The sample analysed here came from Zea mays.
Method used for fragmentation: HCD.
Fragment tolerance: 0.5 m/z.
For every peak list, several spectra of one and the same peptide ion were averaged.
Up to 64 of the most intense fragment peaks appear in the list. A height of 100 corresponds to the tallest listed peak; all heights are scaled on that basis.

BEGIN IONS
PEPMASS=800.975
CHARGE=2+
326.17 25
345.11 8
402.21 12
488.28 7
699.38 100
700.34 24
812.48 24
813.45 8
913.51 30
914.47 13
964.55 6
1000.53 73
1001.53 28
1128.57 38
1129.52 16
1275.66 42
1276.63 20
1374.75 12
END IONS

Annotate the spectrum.
345.11 -> y3; 402.21 -> y4; 699.38 -> y7; 812.48 -> y8; 913.51 -> y9; 1000.53 -> y10; 1128.57 -> y11; 1275.66 -> y12; 1374.75 -> y13; 326.17 -> b3; 700.34 -> y7+i; 813.45 -> y8+i; 914.47 -> y9+i; 1001.53 -> y10+i; 1129.52 -> y11+i; 1276.63 -> y12+i

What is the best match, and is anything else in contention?
* LLVFQSTLPSLGIGR (99%)

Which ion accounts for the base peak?
m/z 699.38: y7, the last 7 residues (PSLGIGR), charge 1+.

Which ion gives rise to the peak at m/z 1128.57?
The ion y11 accounts for m/z 1128.57: the last 11 residues (QSTLPSLGIGR), charge 1+.

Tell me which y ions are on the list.
y3, y4, y7, y8, y9, y10, y11, y12 and y13.